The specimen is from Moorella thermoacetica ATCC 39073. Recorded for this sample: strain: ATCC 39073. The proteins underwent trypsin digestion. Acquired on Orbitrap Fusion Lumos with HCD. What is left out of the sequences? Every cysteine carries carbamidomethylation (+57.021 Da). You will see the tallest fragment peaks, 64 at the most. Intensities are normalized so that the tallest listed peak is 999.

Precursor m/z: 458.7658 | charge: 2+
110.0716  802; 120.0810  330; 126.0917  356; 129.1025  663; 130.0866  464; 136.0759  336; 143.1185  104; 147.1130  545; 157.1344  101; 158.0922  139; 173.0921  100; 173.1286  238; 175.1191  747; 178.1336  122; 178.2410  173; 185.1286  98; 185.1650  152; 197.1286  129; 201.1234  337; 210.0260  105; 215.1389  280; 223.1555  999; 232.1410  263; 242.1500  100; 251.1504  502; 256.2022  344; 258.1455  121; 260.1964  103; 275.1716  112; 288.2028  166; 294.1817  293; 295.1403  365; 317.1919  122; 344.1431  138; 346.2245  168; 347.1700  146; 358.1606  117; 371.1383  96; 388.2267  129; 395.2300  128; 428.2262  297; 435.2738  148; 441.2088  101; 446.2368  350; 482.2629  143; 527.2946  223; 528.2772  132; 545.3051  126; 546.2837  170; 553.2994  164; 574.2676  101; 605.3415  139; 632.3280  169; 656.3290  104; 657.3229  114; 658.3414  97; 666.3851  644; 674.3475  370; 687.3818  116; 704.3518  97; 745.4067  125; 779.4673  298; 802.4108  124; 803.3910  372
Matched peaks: y1 = 147.1130; y2 = 294.1817; y3 = 395.2300; y4 = 482.2629; y5 = 553.2994; y6 = 666.3851; y7 = 779.4673; b2 = 251.1504; b4 = 435.2738; y1-18 = 129.1025; y1-17 = 130.0866; b3-18 = 346.2245; b6-18 = 605.3415; a2 = 223.1555; H immonium = 110.0716; F immonium = 120.0810
Best hit: HILASTFK
Estimated confidence: 0.99
Elemental formula: C43H69N11O11
Precursor error: -0.8 ppm
Share of listed intensity explained: 42%
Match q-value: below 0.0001
Protein match: Xylulose kinase (xylB, Q2RGW8)
Taxon: Moorella thermoacetica